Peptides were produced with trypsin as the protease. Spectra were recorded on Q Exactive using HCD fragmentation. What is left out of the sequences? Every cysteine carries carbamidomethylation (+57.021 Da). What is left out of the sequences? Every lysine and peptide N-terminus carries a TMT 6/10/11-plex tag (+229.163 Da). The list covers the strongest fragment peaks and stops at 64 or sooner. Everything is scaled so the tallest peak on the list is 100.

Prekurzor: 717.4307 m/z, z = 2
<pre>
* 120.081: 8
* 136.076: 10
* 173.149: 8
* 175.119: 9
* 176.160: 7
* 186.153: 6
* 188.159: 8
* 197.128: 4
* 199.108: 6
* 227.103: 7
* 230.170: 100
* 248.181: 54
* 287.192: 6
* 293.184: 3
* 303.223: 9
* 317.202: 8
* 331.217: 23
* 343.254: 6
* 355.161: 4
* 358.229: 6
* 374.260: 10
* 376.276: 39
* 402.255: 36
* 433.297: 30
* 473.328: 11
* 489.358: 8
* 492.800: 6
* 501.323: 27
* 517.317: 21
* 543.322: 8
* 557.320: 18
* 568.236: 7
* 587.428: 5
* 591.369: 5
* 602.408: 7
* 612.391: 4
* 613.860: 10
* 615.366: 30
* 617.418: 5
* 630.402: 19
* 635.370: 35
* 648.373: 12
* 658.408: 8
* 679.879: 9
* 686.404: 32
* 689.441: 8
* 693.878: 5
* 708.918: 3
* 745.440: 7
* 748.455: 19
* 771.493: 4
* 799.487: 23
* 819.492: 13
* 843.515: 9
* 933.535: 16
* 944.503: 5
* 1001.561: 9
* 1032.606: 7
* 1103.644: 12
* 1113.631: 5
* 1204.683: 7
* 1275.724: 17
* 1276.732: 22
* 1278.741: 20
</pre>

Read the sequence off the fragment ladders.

From precursor m/z 717.4307 and charge 2+, the neutral mass comes to 1432.847 Da.

Reading the y ions from the C-terminus, with water plus a proton (19.018) as the start:
y1 376.276: +357.258 = K(+229.16)
y2 433.297: +57.021 = G
y 635.370: +202.073 = a mass that would fit A + M, or D + S
y 748.455: +113.085 = L/I
y 819.492: +71.037 = A
y 933.535: +114.043 = N
y 1032.606: +99.071 = V
y 1103.644: +71.038 = A
Delta (MH+ - last y): 330.21 = T with the terminal +229.16

Series: b; read from: N-terminus; start: a proton (1.007):
b1 331.217: +330.210 = T with the terminal +229.16
b2 402.255: +71.038 = A
b3 501.323: +99.068 = V
b4 615.366: +114.043 = N
b5 686.404: +71.038 = A
b6 799.487: +113.083 = L/I
b 1001.561: +202.074 = a mass that would fit A + M, or D + S
What is left from the last b ion to MH+ less water: 414.28 = a mass that would fit G + K(+229.16)

Putting the steps together: TAVNAL<gap 202.074>GK. This is not a full sequence. I and L are not distinguished.

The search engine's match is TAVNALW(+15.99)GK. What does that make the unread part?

The gap of 202.074 is W(+15.99), calculated 202.074.
Calculated mass 1432.844 Da; observed 1432.847 Da.

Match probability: 90%
Fragment assignments: tag ion (230.170) | y_1 (376.276) | b_2 (402.255) | y_3 (635.370) | b_5 (686.404) | b_4 (615.366) | y_2 (433.297) | b_3 (501.323) | b_1 (331.217) | b_6 (799.487) | y_4 (748.455) | y_6 (933.535) | y_5 (819.492) | y_8 (1103.644) | a_3 (473.328) | a_2 (374.260) | b_7 (1001.561) | a_1 (303.223) | a_5 (658.408) | y_7 (1032.606) | a_6 (771.493) | precursor-NH3^2 (708.918)